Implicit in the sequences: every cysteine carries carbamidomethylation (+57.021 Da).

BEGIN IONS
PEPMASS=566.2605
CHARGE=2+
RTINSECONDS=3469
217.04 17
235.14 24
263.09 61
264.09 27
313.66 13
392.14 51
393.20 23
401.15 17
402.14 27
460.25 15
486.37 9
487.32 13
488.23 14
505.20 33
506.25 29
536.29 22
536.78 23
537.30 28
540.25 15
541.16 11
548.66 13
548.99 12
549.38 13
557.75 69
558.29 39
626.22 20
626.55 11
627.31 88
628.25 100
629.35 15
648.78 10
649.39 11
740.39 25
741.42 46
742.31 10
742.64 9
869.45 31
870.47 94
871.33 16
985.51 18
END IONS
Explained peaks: y4 (540.25), y5 (627.31), y6 (740.39), y7 (869.45), b2 (263.09), b3 (392.14), b4 (505.20), b8 (985.51), b4-H2O (487.32), a2 (235.14), prec-H2O++ (557.75)
Best candidate: FDELSETYK, probability 99%
PTMs: none | Intensity explained: 38% | Bonds covered: 5 of 8 | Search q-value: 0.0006 | Protein match: Thioredoxin domain-containing protein (AB1Y20_008236, A0AB34IWA8) | Taxon: Prymnesium parvum | Measured neutral mass: 1130.506 Da | Order taken from the database: F1-D2, E6-Y8

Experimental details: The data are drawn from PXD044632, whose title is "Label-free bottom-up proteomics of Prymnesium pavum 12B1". Sample origin: Prymnesium parvum. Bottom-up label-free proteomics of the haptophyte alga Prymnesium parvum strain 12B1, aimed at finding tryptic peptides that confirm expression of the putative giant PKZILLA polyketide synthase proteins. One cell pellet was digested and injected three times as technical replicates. Experimental condition: strain: 12B1; material: lyophilized cell pellet; extract: tryptic peptides (urea/SDS lysate). The digestion used trypsin. Acquisition: CID on Orbitrap Fusion. Fragments were measured at unit resolution, so match them within 0.5 m/z.